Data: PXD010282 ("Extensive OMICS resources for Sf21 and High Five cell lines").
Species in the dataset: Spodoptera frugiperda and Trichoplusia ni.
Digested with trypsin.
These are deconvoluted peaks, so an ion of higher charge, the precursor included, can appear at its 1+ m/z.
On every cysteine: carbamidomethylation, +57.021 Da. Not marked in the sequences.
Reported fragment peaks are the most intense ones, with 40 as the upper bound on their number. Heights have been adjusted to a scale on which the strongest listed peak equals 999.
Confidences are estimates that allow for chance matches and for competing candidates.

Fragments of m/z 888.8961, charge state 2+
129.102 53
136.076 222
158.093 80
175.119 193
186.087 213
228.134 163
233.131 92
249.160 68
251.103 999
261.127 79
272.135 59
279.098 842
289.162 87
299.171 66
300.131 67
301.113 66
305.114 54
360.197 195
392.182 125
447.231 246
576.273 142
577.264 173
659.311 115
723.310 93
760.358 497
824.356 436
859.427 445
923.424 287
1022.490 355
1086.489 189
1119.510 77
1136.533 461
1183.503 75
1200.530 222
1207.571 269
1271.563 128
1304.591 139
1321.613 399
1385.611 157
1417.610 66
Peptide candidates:
1. DYINANYVTM(ox)ESANR, confident, 99%
Modified residues: oxidation on M10; Precursor mass error: -0.5 ppm; Matched intensity: 92%; Backbone bonds with an ion: 13 of 14; Protein match: protein-tyrosine-phosphatase (LOC118263451, A0A9R0EFY4); Organism: Spodoptera frugiperda; Measured neutral mass: 1775.778 Da; Residues the ladder does not order: D1-Y2
Labelled peaks:
129.102 53 ?
136.076 222 imm(Y)
158.093 80 y1-NH3
175.119 193 y1
186.087 213 internal-NA
228.134 163 internal-IN
233.131 92 ?
249.160 68 ?
251.103 999 a2
261.127 79 ?
272.135 59 y2-NH3
279.098 842 b2
289.162 87 y2
299.171 66 internal-INA
300.131 67 internal-NAN
301.113 66 ?
305.114 54 ?
360.197 195 y3
392.182 125 b3
447.231 246 y4
576.273 142 y5
577.264 173 b5
659.311 115 y6-CH4SO
723.310 93 y6
760.358 497 y7-CH4SO
824.356 436 y7
859.427 445 y8-CH4SO
923.424 287 y8
1022.490 355 y9-CH4SO
1086.489 189 y9
1119.510 77 ?
1136.533 461 y10-CH4SO
1183.503 75 b10-H2O
1200.530 222 y10
1207.571 269 y11-CH4SO
1271.563 128 y11
1304.591 139 ?
1321.613 399 y12-CH4SO
1385.611 157 y12
1417.610 66 ?